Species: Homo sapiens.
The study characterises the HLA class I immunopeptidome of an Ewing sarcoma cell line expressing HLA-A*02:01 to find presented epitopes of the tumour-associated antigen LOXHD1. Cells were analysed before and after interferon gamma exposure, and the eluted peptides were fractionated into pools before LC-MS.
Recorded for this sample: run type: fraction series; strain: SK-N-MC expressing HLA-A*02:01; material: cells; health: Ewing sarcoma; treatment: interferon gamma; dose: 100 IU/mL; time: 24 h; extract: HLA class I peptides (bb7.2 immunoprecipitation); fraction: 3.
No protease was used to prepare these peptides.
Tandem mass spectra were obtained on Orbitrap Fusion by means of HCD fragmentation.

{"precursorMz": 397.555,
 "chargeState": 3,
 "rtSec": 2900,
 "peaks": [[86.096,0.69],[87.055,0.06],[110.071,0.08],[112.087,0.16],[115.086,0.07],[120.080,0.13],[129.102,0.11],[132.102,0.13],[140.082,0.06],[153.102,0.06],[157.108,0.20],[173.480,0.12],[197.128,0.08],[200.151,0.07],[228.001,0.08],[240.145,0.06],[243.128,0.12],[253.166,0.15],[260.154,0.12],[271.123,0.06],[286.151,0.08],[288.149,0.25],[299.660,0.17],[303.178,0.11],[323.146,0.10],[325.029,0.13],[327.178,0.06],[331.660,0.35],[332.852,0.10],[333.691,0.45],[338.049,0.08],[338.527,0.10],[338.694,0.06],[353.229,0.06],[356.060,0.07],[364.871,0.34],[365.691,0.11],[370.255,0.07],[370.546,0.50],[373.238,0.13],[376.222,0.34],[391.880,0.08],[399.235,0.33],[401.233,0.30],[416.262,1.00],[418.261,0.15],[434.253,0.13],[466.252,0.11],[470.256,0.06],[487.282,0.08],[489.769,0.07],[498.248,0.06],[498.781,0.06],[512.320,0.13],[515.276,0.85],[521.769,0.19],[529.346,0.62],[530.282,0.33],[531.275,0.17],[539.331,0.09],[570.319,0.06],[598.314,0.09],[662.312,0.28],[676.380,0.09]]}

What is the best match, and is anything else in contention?
RMLNM[+15.9949]IRQI, probability 0.99

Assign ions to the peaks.
86.096: imm(L/I), 87.055: imm(N), 112.087: imm(R-NH3), 132.102: y1, 260.154: a2, 271.123: b2-NH3, 288.149: b2, 323.146: b5-NH3++, 331.660: b5++, 338.694: y5++, 373.238: a3, 376.222: prec-CH4SO+++, 391.880: prec-NH3+++, 399.235: y3-NH3, 401.233: b3, 416.262: y3, 466.252: b7++, 487.282: a4, 498.248: b4-NH3, 512.320: y4-NH3, 515.276: b4, 521.769: b8-NH3++, 529.346: y4, 530.282: b8++, 531.275: internal NM[+15.9949]IR, 598.314: b5-CH4SO, 662.312: b5, 676.380: y5

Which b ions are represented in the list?
b2, b3, b4, b5, b7 and b8.

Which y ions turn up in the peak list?
y1, y3, y4 and y5.

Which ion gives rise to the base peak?
The peak at m/z 416.262 comes from y3, that is, the last 3 residues (RQI), charge 1+.